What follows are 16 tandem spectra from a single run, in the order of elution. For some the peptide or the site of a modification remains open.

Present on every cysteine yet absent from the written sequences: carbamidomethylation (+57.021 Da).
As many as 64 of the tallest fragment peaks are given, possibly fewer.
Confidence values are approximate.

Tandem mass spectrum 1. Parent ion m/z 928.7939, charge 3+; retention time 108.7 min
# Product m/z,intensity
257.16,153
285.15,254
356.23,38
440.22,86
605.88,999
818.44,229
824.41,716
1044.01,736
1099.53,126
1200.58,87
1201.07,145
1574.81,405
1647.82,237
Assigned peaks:
a4 257.16
b4 285.15
int. PNID 440.22
y16²⁺ 824.41
y20²⁺ 1044.01
y21-NH3²⁺ 1099.53
y23²⁺ 1200.58
y23²⁺ iso1 1201.07
y16 1647.82
Top hit: GAGVVGQQPNIDPGQSHTYSSGAVISTR picked at isotope +1 (prob. 55%); or anything else (prob. 45%)

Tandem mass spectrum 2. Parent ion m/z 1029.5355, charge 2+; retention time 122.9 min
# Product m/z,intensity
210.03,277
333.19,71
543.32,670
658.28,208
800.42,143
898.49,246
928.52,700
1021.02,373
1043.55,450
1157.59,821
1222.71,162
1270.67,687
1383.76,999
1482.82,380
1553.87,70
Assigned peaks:
y3 333.19
y5 543.32
b7-NH3 658.28
y7 800.42
y17²⁺ 898.49
y8 928.52
parent-NH3²⁺ 1021.02
y9 1043.55
y10 1157.59
y11 1270.67
y12 1383.76
y13 1482.82
y14 1553.87
Top hit: FDGNAAVLLNN[Deamidated]KQEPIGTR (prob. 98%)

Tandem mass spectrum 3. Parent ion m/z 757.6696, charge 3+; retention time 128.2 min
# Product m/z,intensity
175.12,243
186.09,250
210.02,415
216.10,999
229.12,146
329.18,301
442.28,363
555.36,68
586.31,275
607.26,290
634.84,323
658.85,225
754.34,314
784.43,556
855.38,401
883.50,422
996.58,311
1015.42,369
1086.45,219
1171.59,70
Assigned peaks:
y1 175.12
b2 186.09
int. ASG 216.10
y5 607.26
y6 754.34
y7 855.38
y8 1015.42
y9 1086.45
Top hit: NAEGQLQVASGEACTFSDTER picked at isotope +1 (prob. 85%); or anything else (prob. 15%)

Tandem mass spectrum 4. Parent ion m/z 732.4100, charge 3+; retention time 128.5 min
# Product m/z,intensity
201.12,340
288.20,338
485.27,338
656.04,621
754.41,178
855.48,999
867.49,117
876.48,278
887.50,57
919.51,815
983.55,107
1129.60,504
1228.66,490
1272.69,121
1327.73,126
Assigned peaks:
a2 201.12
y2 288.20
b5 485.27
y18³⁺ 656.04
b8 754.41
y15²⁺ 855.48
b9 867.49
y7 887.50
y17²⁺ 919.51
y18²⁺ 983.55
y9 1129.60
y10 1228.66
y11 1327.73
Top hit: DLKGAPTALVVNQENKVELR picked at isotope +1 (prob. 90%)

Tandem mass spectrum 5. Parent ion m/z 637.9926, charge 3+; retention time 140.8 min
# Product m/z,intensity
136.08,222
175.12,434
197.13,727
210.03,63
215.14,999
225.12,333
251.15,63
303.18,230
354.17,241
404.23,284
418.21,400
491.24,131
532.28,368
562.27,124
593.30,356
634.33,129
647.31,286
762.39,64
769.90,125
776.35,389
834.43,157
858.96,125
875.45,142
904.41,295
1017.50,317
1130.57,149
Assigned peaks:
y1 175.12
a2 215.14
b2-H2O 225.12
int. LH 251.15
y3 303.18
b3-H2O 354.17
y4 404.23
y5 532.28
y11²⁺ 634.33
y6 647.31
b7-H2O 762.39
y14²⁺ 769.90
y7 776.35
y15²⁺ 834.43
b8-H2O 875.45
y8 904.41
y9 1017.50
y10 1130.57
Top hit: ELEASLHLLQEDQTAGR picked at isotope +2 (prob. 99%)

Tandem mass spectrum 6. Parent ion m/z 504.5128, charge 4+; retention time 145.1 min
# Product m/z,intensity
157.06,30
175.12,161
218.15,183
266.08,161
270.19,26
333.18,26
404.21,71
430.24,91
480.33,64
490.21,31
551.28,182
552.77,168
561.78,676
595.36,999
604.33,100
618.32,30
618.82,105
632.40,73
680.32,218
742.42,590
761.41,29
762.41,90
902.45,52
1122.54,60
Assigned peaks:
y2 218.15
y3 333.18
y4 404.21
y5 551.28
b10-H2O²⁺ 552.77
b10²⁺ 561.78
b11²⁺ 618.32
b11²⁺ iso1 618.82
y6 680.32
b10 1122.54
Top hit: EALRHLESEGLVEFADAK picked at isotope +1 (prob. 90%)

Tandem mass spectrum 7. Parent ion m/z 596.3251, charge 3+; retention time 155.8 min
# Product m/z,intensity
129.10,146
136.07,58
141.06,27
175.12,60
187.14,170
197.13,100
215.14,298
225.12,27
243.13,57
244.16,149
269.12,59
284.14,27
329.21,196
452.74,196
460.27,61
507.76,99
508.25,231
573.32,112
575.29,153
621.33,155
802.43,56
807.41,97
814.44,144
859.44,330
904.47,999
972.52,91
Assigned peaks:
y1 175.12
y3 460.27
y4 575.29
y6 802.43
b7 814.44
y7 859.44
y8 972.52
Top hit: RKADTIELGNLDVWR picked at isotope +1 (prob. 90%)

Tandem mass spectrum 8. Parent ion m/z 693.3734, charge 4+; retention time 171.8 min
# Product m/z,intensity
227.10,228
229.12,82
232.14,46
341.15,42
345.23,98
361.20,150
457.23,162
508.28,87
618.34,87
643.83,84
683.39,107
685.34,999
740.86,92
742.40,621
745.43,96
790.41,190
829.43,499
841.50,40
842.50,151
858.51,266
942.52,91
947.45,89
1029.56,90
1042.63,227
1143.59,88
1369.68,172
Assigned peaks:
int. EP 227.10
int. VE 229.12
y2 232.14
int. PEN 341.15
y3 345.23
y12³⁺ 457.23
y4 508.28
y12²⁺ 685.34
y13-H2O²⁺ 740.86
y6 742.40
b7 745.43
y7 829.43
b8 858.51
y8 942.52
y17-NH3²⁺ 947.45
y9 1029.56
b10 1042.63
y10 1143.59
y12 1369.68
Top hit: LKPAAYTILAVEEPENSLSPHYLGR picked at isotope +2 (prob. 99%)

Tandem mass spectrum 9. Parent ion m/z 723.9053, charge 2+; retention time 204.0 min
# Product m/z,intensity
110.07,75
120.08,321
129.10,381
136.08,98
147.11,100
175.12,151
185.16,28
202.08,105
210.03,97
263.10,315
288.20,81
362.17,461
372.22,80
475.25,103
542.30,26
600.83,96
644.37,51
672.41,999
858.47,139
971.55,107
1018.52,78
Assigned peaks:
immonium F 120.08
y1-H2O 129.10
y1 147.11
b2 263.10
b3 362.17
b4 475.25
y6 672.41
y8 858.47
y9 971.55
Top hit: FDVIIADPPAFIK picked at isotope +1 (prob. 99%)

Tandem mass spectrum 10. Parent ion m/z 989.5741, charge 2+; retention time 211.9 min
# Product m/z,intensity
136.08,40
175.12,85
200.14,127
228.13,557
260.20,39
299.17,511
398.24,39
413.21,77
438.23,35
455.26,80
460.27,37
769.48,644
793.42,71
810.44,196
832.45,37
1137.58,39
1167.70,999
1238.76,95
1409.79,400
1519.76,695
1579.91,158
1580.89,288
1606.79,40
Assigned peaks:
a2 200.14
b2 228.13
y2 260.20
b3 299.17
b4 398.24
b5-NH3 438.23
b5 455.26
y4 460.27
y7 769.48
b9-NH3 793.42
b9 810.44
y11 1167.70
y14 1409.79
y16 1579.91
Top hit: NLAVGLGNAPSTIPVIEALK picked at isotope +1 (prob. 50%); or NLAVGLGNAPSTIPVLEALK picked at isotope +1 (prob. 50%)
I/L variants: identical fragment masses.

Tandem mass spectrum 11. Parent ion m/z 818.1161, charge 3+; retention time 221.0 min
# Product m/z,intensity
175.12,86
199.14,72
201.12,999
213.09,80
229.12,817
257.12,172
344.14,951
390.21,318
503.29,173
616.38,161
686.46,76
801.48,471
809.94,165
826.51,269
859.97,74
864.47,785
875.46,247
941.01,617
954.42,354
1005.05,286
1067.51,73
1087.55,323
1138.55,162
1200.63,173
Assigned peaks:
y1 175.12
a2 201.12
b2 229.12
b3 344.14
y6 686.46
y7 801.48
y14²⁺ 809.94
y16²⁺ 941.01
y17²⁺ 1005.05
Top hit: DLDVKYVFQEGDLKDLSVLVR picked at isotope +1 (prob. 90%)

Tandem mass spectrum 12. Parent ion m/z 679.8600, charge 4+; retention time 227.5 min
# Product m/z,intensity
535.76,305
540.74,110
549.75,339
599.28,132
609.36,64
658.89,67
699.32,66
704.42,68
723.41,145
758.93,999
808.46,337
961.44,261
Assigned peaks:
b10-H2O²⁺ 540.74
b10²⁺ 549.75
b11²⁺ 599.28
y10²⁺ 609.36
y11²⁺ 658.89
b13²⁺ 699.32
y5 704.42
y12²⁺ 723.41
y13²⁺ 758.93
y14²⁺ 808.46
b9 961.44
Top hit: MTLDRDAASHVAEVLSEALPYIRR picked at isotope +3 (prob. 90%)

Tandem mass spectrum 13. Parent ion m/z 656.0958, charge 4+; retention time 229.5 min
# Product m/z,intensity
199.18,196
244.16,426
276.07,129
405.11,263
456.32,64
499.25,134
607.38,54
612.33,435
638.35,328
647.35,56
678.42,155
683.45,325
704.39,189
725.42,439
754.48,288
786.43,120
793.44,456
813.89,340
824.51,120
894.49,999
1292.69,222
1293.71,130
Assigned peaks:
int. CD 276.07
int. CDE 405.11
b5 499.25
y5 607.38
b6 612.33
y12-NH3²⁺ 638.35
y6 678.42
b7 725.42
y7 793.44
y8 894.49
y12 1292.69
Top hit: AAQEVLLVVCDEPTSITDAYALIK picked at isotope +2 (prob. 90%)

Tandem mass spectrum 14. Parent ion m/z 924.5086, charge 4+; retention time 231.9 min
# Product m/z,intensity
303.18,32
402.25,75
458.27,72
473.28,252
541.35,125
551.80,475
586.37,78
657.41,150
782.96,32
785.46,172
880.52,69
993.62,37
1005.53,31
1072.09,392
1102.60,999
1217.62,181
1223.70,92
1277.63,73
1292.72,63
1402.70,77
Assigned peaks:
y2 303.18
y3 402.25
y4 473.28
b5 541.35
y10²⁺ 551.80
y5 586.37
y6 657.41
y7 785.46
b8 880.52
b9 993.62
y10 1102.60
y11 1217.62
b11 1223.70
y13 1402.70
Top hit: LRSLAPELLTEINLGGTAIGTGINADPGYQALAVQR picked at isotope +2 (prob. 85%); or anything else (prob. 15%)

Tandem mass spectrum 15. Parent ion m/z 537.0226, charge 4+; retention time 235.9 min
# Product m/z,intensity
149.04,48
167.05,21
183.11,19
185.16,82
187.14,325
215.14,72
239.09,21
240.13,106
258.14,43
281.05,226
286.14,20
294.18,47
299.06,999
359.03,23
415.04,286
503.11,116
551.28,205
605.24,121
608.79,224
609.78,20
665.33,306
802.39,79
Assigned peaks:
b3-H2O 240.13
b3 258.14
int. LDG 286.14
y2 294.18
y9²⁺ 551.28
y10²⁺ 608.79
y5 665.33
y6 802.39
Top hit: GTVITDEVLDGLEHGQWFK picked at isotope +1 (prob. 90%)

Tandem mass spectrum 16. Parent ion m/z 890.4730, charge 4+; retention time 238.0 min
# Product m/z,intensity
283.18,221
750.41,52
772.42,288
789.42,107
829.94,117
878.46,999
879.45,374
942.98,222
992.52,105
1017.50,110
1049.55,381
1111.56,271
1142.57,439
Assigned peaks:
int. PGK 283.18
y16²⁺ 772.42
y17²⁺ 829.94
y18²⁺ 878.46
y19²⁺ 942.98
y20²⁺ 992.52
y30³⁺ 1017.50
y21²⁺ 1049.55
y33³⁺ 1111.56
y23²⁺ 1142.57
Top hit: LLPGKPGALEWLGENVEPN[Deamidated]GRVAVDGAVMALASAR (prob. 85%); or anything else (prob. 15%)

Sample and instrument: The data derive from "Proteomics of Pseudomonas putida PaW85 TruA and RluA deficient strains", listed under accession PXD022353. The sample is from Pseudomonas putida KT2440. Experimental condition: strain: PaW85 (KT2440 isogenic); material: whole cells; genotype: wild type; medium: M9 glucose + casamino acids; time: mid-log phase. The digestion used trypsin. For these measurements the instrument was LTQ Orbitrap XL.